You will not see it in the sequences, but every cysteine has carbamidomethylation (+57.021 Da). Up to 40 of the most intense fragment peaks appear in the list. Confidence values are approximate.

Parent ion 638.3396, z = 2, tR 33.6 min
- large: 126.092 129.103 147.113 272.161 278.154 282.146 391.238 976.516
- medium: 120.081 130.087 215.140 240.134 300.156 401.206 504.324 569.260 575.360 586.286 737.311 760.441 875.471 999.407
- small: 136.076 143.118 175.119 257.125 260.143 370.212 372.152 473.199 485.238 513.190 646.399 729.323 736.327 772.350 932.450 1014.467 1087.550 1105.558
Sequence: [Acetyl]-KETDNAAIIMK (confidence 99%)
Mods: acetylation on the N-terminus; Error: +8.3 ppm; Intensity explained: 64%; Organism: Homo sapiens; Order taken from the database: none
Assignments:
129.103: y1-H2O
130.087: y1-NH3
143.118: a1
147.113: y1
257.125: internal NAA
260.143: y2-H2O
272.161: a2
278.154: y2
282.146: b2-H2O
300.156: b2
370.212: internal NAAI
372.152: internal DNAA
391.238: y3
401.206: b3
504.324: y4
575.360: y5
646.399: y6
760.441: y7
772.350: b7
875.471: y8
976.516: y9
1087.550: y10-H2O
1105.558: y10

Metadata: Organism(s): Homo sapiens. Enzymatic digestion was performed using trypsin. Tandem mass spectra were obtained by HCD.